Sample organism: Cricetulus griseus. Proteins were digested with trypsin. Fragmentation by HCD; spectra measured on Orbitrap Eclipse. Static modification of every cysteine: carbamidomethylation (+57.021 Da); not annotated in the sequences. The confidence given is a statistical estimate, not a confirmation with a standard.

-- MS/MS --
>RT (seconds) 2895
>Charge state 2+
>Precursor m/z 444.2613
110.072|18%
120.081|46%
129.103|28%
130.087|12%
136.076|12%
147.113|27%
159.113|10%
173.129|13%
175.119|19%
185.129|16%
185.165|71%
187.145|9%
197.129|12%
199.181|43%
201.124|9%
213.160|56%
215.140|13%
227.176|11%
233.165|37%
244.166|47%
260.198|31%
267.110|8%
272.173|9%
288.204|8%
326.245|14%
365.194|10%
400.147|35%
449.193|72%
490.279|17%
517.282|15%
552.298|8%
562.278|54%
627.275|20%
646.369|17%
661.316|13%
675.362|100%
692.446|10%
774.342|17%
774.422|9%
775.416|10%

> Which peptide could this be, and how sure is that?
LVLIGGCR
How sure: 99%

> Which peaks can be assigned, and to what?
  175.119 y1
  449.193 y4
  562.278 y5
  675.362 y6
  213.160 b2
  326.245 b3
  185.165 a2
  199.181 internal-LI-CO
  227.176 internal-LI

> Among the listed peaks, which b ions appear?
b2 and b3.